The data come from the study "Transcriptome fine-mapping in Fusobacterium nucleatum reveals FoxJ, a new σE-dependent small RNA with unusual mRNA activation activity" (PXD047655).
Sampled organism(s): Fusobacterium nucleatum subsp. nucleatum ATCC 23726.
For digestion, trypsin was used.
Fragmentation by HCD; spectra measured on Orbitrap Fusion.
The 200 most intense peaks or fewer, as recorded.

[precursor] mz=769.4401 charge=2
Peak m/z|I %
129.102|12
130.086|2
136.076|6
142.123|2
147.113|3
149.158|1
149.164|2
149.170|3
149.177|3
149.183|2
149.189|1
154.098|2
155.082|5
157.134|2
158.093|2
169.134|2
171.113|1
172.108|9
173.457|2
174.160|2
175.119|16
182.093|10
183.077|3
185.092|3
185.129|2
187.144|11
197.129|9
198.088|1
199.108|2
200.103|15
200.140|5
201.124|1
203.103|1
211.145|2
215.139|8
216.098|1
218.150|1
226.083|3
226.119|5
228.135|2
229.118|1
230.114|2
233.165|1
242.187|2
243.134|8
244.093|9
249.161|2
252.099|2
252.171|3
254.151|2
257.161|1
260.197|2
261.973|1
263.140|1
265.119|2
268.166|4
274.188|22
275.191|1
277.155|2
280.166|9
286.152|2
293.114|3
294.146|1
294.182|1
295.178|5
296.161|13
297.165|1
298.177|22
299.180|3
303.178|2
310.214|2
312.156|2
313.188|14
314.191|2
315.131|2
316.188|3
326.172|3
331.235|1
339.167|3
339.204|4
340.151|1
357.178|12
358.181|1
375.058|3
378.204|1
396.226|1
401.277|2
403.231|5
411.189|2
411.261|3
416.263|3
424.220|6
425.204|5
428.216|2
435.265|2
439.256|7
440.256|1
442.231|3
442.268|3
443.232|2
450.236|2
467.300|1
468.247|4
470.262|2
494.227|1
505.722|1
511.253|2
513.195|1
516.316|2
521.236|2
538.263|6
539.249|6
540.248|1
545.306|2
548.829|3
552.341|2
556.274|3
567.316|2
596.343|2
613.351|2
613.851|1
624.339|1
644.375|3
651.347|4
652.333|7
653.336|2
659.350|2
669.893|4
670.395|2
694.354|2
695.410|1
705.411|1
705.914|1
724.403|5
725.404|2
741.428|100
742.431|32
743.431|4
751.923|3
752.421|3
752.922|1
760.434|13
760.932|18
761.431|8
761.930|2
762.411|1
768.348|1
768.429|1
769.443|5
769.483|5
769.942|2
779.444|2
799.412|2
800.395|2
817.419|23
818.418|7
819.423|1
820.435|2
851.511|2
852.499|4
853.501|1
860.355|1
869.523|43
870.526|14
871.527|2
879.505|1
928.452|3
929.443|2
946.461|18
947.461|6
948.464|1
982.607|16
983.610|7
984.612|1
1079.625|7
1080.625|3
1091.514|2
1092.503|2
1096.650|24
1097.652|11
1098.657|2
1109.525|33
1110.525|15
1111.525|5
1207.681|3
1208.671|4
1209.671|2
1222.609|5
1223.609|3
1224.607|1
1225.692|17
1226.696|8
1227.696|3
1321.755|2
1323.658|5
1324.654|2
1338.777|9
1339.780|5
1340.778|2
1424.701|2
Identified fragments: {"175.119": "y1 +R", "274.188": "y2 +V", "403.231": "y3 +E", "516.316": "y4 +I", "644.375": "y5 +Q", "741.428": "y6 +P", "869.523": "y7 +K", "435.265": "y7++", "982.607": "y8 +I", "1096.650": "y9 +N", "548.829": "y9++", "1225.692": "y10 +E", "613.351": "y10++", "1338.777": "y11 +L", "669.893": "y11++", "705.411": "y12++ +A", "200.103": "b2 +QA", "313.188": "b3 +L", "442.231": "b4 +E", "556.274": "b5 +N", "158.093": "y1-NH3", "257.161": "y2-NH3", "724.403": "y6-NH3", "851.511": "y7-H2O", "852.499": "y7-NH3", "1079.625": "y9-NH3", "1207.681": "y10-H2O", "1208.671": "y10-NH3", "1321.755": "y11-NH3", "182.093": "b2-H2O", "183.077": "b2-NH3", "295.178": "b3-H2O", "296.161": "b3-NH3", "424.220": "b4-H2O", "425.204": "b4-NH3", "538.263": "b5-H2O", "539.249": "b5-NH3", "651.347": "b6-H2O", "652.333": "b6-NH3", "779.444": "b7-H2O", "624.339": "b11-NH3++", "172.108": "a2", "760.434": "precursor-H2O++", "760.932": "precursor-NH3++", "769.443": "precursor++", "157.134": "internal-AL-CO", "185.129": "internal-AL", "200.140": "internal-NI-CO", "201.124": "internal-EV-CO", "216.098": "internal-EN-CO", "226.083": "internal-EN-H2O", "226.119": "internal-PQ", "228.135": "internal-NI", "229.118": "internal-EV", "242.187": "internal-IK", "243.134": "internal-LE", "244.093": "internal-EN", "339.167": "internal-LEN-H2O", "339.204": "internal-PQI", "357.178": "internal-LEN", "428.216": "internal-ALEN", "467.300": "internal-IKPQ", "468.247": "internal-PQIE", "470.262": "internal-LENI", "567.316": "internal-PQIEV", "275.191": "y2 iso1", "297.165": "b3-NH3 iso1", "314.191": "b3 iso1", "358.181": "internal-LEN iso1", "443.232": "b4 iso1", "540.248": "b5-NH3 iso1", "613.851": "y10++ iso1", "653.336": "b6-NH3 iso1", "670.395": "y11++ iso1", "705.914": "y12++ iso1", "725.404": "y6-NH3 iso1", "742.431": "y6 iso1", "743.431": "y6 iso2", "761.431": "precursor-NH3++ iso1", "761.930": "precursor-NH3++ iso2", "769.942": "precursor++ iso1", "853.501": "y7-NH3 iso1", "870.526": "y7 iso1", "871.527": "y7 iso2", "983.610": "y8 iso1", "984.612": "y8 iso2", "1080.625": "y9-NH3 iso1", "1097.652": "y9 iso1", "1098.657": "y9 iso2", "1209.671": "y10-NH3 iso1", "1226.696": "y10 iso1", "1227.696": "y10 iso2", "1339.780": "y11 iso1", "1340.778": "y11 iso2"}
Shortlist:
1. QALENIKPQIEVR (near certain, 99%)
Formula: C67H116N20O21; Monoisotopic mass: 1536.8624 Da; Intensity explained: 63%; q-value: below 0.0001; Order not shown by the fragments: none
Probable second peptide in the scan: ITTIYEGTNEIQR/2 at m/z 769.40, with b2 215.139, y2 303.178, b3 316.188, y3 416.263, y4 545.306, y5 659.350, y7 817.419, y8 946.461, y9 1109.525, y10 1222.609, y11 1323.658, y12 1424.701